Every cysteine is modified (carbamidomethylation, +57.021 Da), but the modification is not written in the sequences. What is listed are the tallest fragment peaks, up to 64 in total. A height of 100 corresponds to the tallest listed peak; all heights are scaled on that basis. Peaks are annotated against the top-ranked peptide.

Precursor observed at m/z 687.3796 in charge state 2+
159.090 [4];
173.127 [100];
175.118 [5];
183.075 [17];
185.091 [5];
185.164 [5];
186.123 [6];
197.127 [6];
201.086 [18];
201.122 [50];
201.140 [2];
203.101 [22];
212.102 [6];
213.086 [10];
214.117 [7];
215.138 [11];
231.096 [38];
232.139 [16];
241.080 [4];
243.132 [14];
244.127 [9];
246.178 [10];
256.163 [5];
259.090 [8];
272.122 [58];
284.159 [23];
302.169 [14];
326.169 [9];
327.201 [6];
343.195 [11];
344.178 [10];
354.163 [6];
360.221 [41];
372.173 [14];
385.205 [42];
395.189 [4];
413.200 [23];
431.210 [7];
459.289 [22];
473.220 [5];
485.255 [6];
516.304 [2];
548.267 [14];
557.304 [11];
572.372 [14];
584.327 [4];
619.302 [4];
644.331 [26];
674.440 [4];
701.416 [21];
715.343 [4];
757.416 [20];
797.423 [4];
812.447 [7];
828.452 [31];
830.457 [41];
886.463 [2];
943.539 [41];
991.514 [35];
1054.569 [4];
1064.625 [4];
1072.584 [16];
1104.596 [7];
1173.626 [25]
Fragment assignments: 173.13 is a(2), 186.12 is VN-CO internal, 197.13 is LT-H2O internal, 201.12 is b(2), 203.10 is TE-CO internal, 213.09 is TE-H2O internal, 214.12 is VN internal, 215.14 is LT internal, 231.10 is TE internal, 241.08 is EE-H2O internal, 243.13 is EL internal, 246.18 is y(2), 259.09 is EE internal, 284.16 is b(3)-H2O, 302.17 is b(3), 326.17 is LTE-H2O internal, 327.20 is LVN internal, 343.20 is y(3)-NH3, 344.18 is LTE internal, 354.16 is ELE-H2O internal, 360.22 is y(3), 372.17 is ELE internal, 413.20 is b(4)-H2O, 431.21 is b(4), 459.29 is y(4), 473.22 is TELE internal, 485.26 is LEEL internal, 572.37 is y(5), 701.42 is y(6), 812.45 is y(7)-H2O, 830.46 is y(7), 943.54 is y(8), 1054.57 is y(9)-H2O, 1072.58 is y(9), 1173.63 is y(10)
Proposed sequence: SLTELEELVNVK
Chance of being right: 99%
Molecular formula: C60H104N14O22; Calculated mass: 1372.7450 Da; Intensity explained: 64%; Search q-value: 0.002; Precursor neutral mass: 1372.745 Da

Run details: The proteins underwent trypsin digestion. Instrument: Q Exactive.